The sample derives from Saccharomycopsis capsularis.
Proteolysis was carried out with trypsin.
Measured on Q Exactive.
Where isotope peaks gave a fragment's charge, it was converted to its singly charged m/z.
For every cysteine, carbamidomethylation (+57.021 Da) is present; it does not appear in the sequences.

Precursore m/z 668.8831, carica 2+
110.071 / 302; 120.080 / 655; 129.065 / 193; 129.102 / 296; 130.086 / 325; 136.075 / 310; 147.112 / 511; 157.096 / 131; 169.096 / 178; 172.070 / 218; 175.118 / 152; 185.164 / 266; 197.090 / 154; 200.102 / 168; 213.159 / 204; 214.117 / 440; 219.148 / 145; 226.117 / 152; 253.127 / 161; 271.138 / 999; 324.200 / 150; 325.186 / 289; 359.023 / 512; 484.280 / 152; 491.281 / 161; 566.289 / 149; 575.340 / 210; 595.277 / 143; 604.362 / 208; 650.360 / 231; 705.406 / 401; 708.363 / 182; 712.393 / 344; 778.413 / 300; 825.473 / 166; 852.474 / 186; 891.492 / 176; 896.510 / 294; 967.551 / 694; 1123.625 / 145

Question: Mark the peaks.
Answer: 147.112 y(1) +K, 575.340 y(5), 712.393 y(6) +H, 825.473 y(7) +L, 896.510 y(8) +A, 967.551 y(9) +A, 484.280 y(9)++, 1123.625 y(11) +GV, 214.117 b(2) +VN, 271.138 b(3) +G, 129.102 y(1)-H2O, 130.086 y(1)-NH3, 197.090 b(2)-NH3, 253.127 b(3)-H2O, 157.096 int. GV, 172.070 int. NG, 110.071 H immonium

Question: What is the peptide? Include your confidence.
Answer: VNGVAALHSDLIK [99%]

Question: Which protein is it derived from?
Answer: Alpha-1,4 glucan phosphorylase (DASC09_044860, A0AAV5QRJ4, Saccharomycopsis crataegensis), residues 488 to 500.

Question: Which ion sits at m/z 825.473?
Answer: The ion y(7) accounts for m/z 825.473: the last 7 residues (LHSDLIK), charge 1+.